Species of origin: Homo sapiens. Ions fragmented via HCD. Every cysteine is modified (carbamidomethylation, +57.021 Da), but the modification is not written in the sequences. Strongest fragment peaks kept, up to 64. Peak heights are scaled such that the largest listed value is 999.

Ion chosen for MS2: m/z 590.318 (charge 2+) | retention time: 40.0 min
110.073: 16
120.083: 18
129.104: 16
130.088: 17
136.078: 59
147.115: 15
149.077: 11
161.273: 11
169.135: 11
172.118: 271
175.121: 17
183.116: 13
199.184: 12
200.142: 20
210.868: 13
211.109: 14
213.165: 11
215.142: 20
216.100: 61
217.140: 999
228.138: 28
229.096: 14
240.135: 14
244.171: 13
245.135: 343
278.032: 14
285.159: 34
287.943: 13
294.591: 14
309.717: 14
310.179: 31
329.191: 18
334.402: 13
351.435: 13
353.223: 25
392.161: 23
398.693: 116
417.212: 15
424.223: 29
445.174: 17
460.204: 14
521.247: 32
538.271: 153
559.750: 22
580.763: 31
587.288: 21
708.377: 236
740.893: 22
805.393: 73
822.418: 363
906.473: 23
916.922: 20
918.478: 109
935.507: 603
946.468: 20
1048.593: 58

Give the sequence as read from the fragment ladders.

The precursor ion at m/z 590.318 carries charge 2+, so its neutral mass is 1178.621 Da.

y series read C-terminus first; origin at water plus a proton (19.018):
y1 147.115: +128.097 = K
y2 310.179: +163.064 = Y
y3 424.223: +114.044 = N
y4 538.271: +114.048 = N
y6 708.377: +170.106 = possibly A + V, or G + L/I (order not shown)
y7 822.418: +114.041 = N
y8 935.507: +113.089 = L/I
y9 1048.593: +113.086 = L/I
From the final y ion to the whole peptide (MH+): 131.04 = M

Reading, N- to C-terminus: MLLN<gap 170.106>NNYK (unresolved stretches are given as masses). Leu and Ile weigh the same, so both are written L.

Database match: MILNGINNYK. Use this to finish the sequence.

GI weighs 170.106, for the gap of 170.106.
Total: 1178.612 Da calculated, 1178.621 Da from the precursor.

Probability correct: 0.99
Assigned peaks: y1 = 147.115, y2 = 310.179, y3 = 424.223, y4 = 538.271, y6 = 708.377, y7 = 822.418, y8 = 935.507, y9 = 1048.593, b2 = 245.135, y1-H2O = 129.104, y1-NH3 = 130.088, y4-NH3 = 521.247, y7-NH3 = 805.393, y8-NH3 = 918.478, a2 = 217.140, int LN-CO = 200.142, int LN = 228.138, int NN = 229.096, int LNG = 285.159, int NNY = 392.161, imm Y = 136.078